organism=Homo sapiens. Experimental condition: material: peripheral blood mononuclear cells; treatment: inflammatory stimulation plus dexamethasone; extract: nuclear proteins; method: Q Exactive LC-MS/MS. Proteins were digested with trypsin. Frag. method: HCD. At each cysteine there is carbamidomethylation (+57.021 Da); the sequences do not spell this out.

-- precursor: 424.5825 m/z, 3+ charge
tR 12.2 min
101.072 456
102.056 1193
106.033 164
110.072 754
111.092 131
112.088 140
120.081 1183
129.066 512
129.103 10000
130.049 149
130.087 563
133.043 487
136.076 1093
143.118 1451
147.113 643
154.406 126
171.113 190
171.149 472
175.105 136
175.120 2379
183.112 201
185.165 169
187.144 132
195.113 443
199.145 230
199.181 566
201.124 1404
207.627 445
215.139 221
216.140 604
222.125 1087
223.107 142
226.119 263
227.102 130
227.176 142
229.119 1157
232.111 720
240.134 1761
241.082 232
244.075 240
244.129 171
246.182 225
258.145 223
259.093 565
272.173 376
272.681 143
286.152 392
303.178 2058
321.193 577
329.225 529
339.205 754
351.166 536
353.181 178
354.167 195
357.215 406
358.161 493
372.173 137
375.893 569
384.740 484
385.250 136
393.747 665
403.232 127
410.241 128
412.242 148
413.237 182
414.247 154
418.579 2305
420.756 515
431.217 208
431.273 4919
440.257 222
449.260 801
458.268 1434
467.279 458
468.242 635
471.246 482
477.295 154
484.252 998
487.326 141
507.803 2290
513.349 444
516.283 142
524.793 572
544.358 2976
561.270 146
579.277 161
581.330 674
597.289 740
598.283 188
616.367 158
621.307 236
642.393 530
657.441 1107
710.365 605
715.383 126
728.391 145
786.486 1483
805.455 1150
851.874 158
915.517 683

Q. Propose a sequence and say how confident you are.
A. EKVEELIKQR
Confidence: 0.99

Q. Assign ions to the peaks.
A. y1 175.12, y2 303.18, y3 431.27, y3^2+ 216.14, y4 544.36, y4^2+ 272.68, y5 657.44, y5^2+ 329.23, y6 786.49, y6^2+ 393.75, y7^2+ 458.27, y8^2+ 507.80, b2 258.15, b3 357.22, b6 728.39, y2-17 286.15, y3-17 414.25, y3-17^2+ 207.63, y6-18^2+ 384.74, y7-18^2+ 449.26, b2-18 240.13, b3-18 339.21, b4-18 468.24, b5-18 597.29, a1 102.06, prec-18^3+ 418.58, LI-28 internal 199.18, VE-28 internal 201.12, LI internal 227.18, VE internal 229.12, EE-18 internal 241.08, EE internal 259.09, VEE internal 358.16, VEEL internal 471.25, immonium Q 101.07, immonium R-17 112.09

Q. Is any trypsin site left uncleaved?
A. After K2 and K8; 2 in total.